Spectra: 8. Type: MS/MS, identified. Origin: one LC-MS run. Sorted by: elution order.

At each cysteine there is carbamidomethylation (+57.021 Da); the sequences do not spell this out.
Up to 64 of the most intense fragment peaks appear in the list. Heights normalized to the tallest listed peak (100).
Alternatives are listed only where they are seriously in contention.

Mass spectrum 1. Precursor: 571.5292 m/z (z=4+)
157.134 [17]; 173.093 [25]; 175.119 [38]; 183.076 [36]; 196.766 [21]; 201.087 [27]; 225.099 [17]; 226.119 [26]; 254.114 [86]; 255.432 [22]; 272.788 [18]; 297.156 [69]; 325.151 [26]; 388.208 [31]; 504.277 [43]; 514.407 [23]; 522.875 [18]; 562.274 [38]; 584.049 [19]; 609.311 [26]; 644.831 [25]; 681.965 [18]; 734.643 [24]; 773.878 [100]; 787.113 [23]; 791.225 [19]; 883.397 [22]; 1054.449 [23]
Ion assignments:
a2+: 173.093
y1+: 175.119
b2-H2O+: 183.076
b2+: 201.087
int SH: 225.099
b3-H2O+: 254.114
b4-H2O+: 325.151
y6++: 388.208
y4+: 504.277
y10++: 609.311
y11++: 644.831
y14++: 773.878
Proposed peptides:
* EAAALGSHGNSAVEVDRDTVER - fairly high, 90%
Modified residues: none
Bonds covered: 7 of 21

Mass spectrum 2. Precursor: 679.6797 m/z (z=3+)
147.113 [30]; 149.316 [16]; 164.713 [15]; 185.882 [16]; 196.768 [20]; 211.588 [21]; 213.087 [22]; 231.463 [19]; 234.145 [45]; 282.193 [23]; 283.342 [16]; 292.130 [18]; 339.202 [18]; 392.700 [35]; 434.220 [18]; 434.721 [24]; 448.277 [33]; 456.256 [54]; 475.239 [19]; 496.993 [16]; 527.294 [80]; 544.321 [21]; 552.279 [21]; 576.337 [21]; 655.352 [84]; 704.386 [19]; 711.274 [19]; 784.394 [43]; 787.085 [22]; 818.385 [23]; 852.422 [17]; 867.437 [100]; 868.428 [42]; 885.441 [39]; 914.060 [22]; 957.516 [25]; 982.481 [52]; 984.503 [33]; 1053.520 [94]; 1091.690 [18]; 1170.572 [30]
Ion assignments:
y1+: 147.113
y2+: 234.145
int YQ: 292.130
b7++: 392.700
b8-H2O++: 434.220
y4+: 448.277
b4+: 456.256
b5+: 527.294
y5+: 576.337
b6+: 655.352
y6+: 704.386
b7+: 784.394
b8-H2O+: 867.437
b8+: 885.441
y8+: 982.481
b9+: 984.503
y9+: 1053.520
b11+: 1170.572
Proposed peptides:
* RVEAAQETVADYQQTISK - high, 99%
Modified residues: none
Bonds covered: 13 of 17

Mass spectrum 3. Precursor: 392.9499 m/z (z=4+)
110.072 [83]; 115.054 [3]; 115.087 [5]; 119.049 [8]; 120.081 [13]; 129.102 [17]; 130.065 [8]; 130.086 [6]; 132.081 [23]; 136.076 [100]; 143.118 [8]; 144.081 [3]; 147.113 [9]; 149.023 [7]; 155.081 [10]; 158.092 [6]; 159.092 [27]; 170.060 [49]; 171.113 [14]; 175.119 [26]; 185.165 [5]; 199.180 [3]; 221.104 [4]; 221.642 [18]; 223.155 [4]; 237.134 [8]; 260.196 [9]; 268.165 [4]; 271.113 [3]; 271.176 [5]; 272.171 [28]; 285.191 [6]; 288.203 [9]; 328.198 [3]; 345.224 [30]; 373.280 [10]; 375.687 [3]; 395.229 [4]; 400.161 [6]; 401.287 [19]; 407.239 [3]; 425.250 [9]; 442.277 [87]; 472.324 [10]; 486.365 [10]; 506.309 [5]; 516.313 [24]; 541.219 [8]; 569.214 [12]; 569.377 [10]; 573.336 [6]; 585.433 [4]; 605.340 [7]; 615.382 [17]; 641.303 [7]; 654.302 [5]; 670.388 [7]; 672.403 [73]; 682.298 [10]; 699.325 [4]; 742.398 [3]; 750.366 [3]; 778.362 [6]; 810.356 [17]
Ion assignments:
imm(H): 110.072
imm(F): 120.081
imm(Y): 136.076
int GI-CO: 143.118
int PG: 155.081
y1-NH3+: 158.092
imm(W): 159.092
int GI: 171.113
y1+: 175.119
y4++: 221.642
int PGI: 268.165
y2-NH3+: 271.176
y2+: 288.203
y3-NH3+: 328.198
y3+: 345.224
int FDH: 400.161
y4-NH3+: 425.250
y4+: 442.277
y5+: 605.340
b5+: 699.325
y6+: 742.398
b6-NH3+: 810.356
Proposed peptides:
* WFDHIQHYPGIR - high, 99%
Modified residues: none
Bonds covered: 7 of 11

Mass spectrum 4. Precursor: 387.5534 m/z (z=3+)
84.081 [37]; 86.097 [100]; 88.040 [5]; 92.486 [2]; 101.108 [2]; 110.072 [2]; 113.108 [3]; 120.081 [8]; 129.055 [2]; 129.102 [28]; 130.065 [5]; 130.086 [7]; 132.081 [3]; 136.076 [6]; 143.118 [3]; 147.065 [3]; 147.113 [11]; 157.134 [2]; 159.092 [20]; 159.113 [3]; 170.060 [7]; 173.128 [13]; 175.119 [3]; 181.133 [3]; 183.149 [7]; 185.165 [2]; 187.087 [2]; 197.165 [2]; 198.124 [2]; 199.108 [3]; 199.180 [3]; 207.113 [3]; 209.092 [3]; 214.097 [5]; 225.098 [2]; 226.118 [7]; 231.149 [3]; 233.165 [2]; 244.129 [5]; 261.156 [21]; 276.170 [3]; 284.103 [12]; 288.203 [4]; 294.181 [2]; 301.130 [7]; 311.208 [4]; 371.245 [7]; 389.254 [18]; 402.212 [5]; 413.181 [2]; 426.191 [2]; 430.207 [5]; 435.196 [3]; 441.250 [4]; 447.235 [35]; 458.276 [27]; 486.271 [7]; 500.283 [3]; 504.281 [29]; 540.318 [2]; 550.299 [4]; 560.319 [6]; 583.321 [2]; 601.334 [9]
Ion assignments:
imm(K-NH3): 84.081
imm(L/I): 86.097
imm(D): 88.040
a1+: 101.108
imm(F): 120.081
y1-H2O+: 129.102
y1-NH3+: 130.086
y1+: 147.113
imm(W): 159.092
y2-NH3+: 244.129
y2+: 261.156
b2+: 276.170
int WN: 301.130
b3-H2O+: 371.245
b3+: 389.254
y3-NH3+: 430.207
y3+: 447.235
b4-H2O+: 486.271
b4+: 504.281
y4+: 560.319
b5-H2O+: 583.321
b5+: 601.334
Proposed peptides:
* KFLDPIWNK - high, 99%
Modified residues: none
Bonds covered: 7 of 8

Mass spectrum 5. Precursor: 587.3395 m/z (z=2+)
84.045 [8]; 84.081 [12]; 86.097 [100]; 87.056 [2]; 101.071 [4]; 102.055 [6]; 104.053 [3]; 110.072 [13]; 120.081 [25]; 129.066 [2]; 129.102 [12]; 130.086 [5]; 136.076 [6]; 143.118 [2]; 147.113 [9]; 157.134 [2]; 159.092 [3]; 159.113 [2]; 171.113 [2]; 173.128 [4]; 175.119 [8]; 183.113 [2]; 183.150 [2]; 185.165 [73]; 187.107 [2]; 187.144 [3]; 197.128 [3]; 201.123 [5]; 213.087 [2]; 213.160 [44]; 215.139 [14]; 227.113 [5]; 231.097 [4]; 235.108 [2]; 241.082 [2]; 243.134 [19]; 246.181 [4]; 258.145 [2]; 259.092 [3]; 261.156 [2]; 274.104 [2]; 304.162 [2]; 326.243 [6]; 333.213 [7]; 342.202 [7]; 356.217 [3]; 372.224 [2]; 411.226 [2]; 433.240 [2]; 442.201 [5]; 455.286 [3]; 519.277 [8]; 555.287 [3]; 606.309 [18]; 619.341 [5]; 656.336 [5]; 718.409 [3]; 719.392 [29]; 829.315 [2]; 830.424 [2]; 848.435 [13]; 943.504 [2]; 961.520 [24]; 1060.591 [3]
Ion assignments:
imm(E-H2O): 84.045
imm(K-NH3): 84.081
imm(L/I): 86.097
imm(E): 102.055
y1-H2O+: 129.102
y1-NH3+: 130.086
y1+: 147.113
int SV-CO: 159.113
int LS-CO: 173.128
int LS-H2O: 183.113
a2+: 185.165
int SV: 187.107
int LS: 201.123
b2+: 213.160
int LE-CO: 215.139
int LE: 243.134
y2+: 246.181
int LSG: 258.145
int SGE: 274.104
b3+: 326.243
y3+: 333.213
int VLE: 342.202
int LEL: 356.217
b4+: 455.286
y5+: 519.277
y6+: 606.309
y7+: 719.392
y8-H2O+: 830.424
y8+: 848.435
y9-H2O+: 943.504
y9+: 961.520
y10+: 1060.591
Proposed peptides:
* LVLELSGESVK - high, 99%
Modified residues: none
Bonds covered: 9 of 10

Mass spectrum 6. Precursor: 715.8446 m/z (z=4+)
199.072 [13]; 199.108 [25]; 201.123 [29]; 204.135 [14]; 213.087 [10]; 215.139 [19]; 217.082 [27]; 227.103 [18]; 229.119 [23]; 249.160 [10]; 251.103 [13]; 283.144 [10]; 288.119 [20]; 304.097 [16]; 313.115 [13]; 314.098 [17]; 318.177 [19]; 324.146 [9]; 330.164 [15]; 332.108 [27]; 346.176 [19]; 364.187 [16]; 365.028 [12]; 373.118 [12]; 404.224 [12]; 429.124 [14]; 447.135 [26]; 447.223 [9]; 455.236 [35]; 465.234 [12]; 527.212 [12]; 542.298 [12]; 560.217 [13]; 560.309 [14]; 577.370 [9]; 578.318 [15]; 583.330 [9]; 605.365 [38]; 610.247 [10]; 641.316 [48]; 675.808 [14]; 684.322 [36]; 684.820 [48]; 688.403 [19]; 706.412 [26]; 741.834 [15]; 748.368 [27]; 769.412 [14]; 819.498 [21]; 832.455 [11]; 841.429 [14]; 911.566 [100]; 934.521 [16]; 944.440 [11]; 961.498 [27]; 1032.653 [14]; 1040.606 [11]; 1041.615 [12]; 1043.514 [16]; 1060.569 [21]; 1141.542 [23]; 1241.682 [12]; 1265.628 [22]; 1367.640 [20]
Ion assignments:
y2+: 204.135
int DTD-H2O: 314.098
y3+: 318.177
int TLD: 330.164
int DTD: 332.108
int LSY-H2O: 346.176
int LSY: 364.187
int DTDD: 447.135
y4+: 455.236
int SYIT: 465.234
int PEGNE: 527.212
a5+: 577.370
b5+: 605.365
y5+: 641.316
y12-NH3++: 675.808
y12++: 684.322
y12++ iso1: 684.820
b6-H2O+: 688.403
b6+: 706.412
y13++: 741.834
b7+: 819.498
y7+: 841.429
b8+: 934.521
y10+: 1141.542
b11+: 1265.628
y12+: 1367.640
Proposed peptides:
* KLSYITLDTDDIDPEGNETVWHNGK - high, 99%
Modified residues: none
Bonds covered: 13 of 24

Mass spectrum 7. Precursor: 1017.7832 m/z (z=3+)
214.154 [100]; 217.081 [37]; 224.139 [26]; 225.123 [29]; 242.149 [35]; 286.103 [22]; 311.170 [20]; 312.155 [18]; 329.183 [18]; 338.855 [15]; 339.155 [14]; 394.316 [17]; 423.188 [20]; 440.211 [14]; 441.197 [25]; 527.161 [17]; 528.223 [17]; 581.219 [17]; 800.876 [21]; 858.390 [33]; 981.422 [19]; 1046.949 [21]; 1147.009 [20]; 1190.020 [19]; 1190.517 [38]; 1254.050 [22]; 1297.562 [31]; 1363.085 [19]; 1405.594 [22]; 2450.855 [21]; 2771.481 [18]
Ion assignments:
a2+: 214.154
int SE: 217.081
b2-H2O+: 224.139
b2-NH3+: 225.123
b2+: 242.149
b3-H2O+: 311.170
b3-NH3+: 312.155
b3+: 329.183
b4-H2O+: 440.211
b4-NH3+: 441.197
b5-NH3+: 528.223
y13++: 800.876
y14++: 858.390
y16++: 981.422
y21++: 1254.050
y22++: 1297.562
y24++: 1405.594
Proposed peptides:
* QLSESESSLEMDDERYFNEMSAQGLR - fairly high, 90%
Modified residues: none
Bonds covered: 7 of 25

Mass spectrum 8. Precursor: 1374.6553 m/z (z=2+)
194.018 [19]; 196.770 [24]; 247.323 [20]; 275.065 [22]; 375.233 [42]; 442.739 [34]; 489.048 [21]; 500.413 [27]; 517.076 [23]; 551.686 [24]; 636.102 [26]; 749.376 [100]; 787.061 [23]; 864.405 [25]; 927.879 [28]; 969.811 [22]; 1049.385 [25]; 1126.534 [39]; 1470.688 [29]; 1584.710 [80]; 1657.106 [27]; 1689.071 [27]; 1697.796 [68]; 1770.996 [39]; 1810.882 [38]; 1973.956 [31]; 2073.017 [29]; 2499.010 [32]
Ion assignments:
y3+: 375.233
y7+: 749.376
y8+: 864.405
y10+: 1126.534
y15+: 1584.710
y16+: 1697.796
y17+: 1810.882
y18+: 1973.956
y19+: 2073.017
Proposed peptides:
* TLSMNEVYLIDSGAQYVDGTTDVTR - fairly high, 90%
Modified residues: none
Bonds covered: 9 of 24

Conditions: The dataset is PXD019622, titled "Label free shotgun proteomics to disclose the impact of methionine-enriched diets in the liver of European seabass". Organism(s): Dicentrarchus labrax. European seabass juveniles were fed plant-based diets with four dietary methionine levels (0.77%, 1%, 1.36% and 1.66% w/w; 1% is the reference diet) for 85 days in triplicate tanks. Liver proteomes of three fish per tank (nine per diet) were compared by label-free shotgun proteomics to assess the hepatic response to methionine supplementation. Recorded for this sample: material: liver; time: 85 days of feeding. Cleaved with trypsin. The spectra were recorded on Q Exactive.